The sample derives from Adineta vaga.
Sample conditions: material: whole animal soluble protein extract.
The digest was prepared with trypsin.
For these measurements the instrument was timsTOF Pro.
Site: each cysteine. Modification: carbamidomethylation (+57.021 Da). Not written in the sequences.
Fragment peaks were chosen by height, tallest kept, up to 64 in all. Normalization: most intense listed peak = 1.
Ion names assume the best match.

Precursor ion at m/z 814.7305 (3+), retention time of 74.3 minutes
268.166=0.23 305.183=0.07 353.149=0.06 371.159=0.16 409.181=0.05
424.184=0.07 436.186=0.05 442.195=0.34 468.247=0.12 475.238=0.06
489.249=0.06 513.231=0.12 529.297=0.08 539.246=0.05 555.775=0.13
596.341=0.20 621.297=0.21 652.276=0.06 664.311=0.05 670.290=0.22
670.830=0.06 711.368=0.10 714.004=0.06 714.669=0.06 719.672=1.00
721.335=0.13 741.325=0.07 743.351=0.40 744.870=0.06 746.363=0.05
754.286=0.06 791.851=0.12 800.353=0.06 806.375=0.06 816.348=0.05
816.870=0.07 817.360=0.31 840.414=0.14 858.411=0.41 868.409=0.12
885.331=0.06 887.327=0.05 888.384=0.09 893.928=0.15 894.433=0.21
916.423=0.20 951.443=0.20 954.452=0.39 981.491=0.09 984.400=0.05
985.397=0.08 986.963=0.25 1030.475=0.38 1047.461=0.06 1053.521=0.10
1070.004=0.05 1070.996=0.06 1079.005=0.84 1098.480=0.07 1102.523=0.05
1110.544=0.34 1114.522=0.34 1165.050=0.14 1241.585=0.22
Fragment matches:
y3: 305.183
y4: 468.247
y5: 596.341
y6: 711.368
y7: 840.414
y8: 954.452
y9: 1053.521
y10: 1110.544
y10^2+: 555.775
y11: 1241.585
y11^2+: 621.297
y12^2+: 670.830
y15^2+: 858.411
y16^2+: 893.928
y17^2+: 951.443
y18^2+: 986.963
y19^2+: 1030.475
y20^2+: 1079.005
y20^3+: 719.672
y21^2+: 1114.522
y21^3+: 743.351
y22^2+: 1165.050
b11: 1102.523
y20-18^2+: 1070.004
b3-18: 268.166
int PSAD: 371.159
int PSADA: 442.195
int PMFV: 475.238
int PSADAP: 539.246
y16^2+ 13C: 894.433
Candidates:
1. ITAPSADAPMFVMGVNEDKYTGK (99%)
Elemental formula: C107H168N26O35S2
Calculated mass: 2441.1607 Da
Precursor mass error: +3.7 ppm
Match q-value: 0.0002
Specificity: one end was not made by the enzyme